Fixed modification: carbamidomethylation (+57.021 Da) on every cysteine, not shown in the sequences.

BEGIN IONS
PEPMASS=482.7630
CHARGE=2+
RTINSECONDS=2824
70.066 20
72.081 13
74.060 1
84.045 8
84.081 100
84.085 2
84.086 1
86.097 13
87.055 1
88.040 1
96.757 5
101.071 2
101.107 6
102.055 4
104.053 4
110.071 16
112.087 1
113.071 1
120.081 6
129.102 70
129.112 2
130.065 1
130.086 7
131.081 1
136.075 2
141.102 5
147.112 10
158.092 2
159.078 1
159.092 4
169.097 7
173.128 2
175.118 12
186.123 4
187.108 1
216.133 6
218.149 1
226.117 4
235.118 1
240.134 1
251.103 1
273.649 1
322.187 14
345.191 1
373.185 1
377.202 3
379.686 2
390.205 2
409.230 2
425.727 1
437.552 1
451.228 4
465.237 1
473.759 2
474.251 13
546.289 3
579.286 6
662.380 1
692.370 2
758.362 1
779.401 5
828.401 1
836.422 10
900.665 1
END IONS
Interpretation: KGSIQEFR - very high
PTMs: none
Chemical formula: C42H69N13O13
Calculated mass: 963.5138 Da
Precursor error: -2.4 ppm
Bond coverage: 7 of 7
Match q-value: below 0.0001
Observed mass: 963.511 Da
Peaks accounted for:
mz,ion
175.118,y1
322.187,y2
451.228,y3
579.286,y4
692.370,y5
779.401,y6
390.205,y6^2+
836.422,y7
186.123,b2
158.092,y1-NH3
169.097,b2-NH3
101.107,a1
473.759,parent-H2O^2+
474.251,parent-NH3^2+
84.045,Imm-E-H2O
84.081,Imm-K-NH3
86.097,Imm-L/I
101.071,Imm-Q
102.055,Imm-E
112.087,Imm-R-NH3
120.081,Imm-F
129.112,Imm-R

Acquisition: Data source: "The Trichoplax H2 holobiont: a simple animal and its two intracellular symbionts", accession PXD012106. Species sampled: Trichoplax sp. H2. Conditions of this sample: material: whole animals. For digestion, trypsin was used. Mass spectrometer Q Exactive, fragmentation HCD.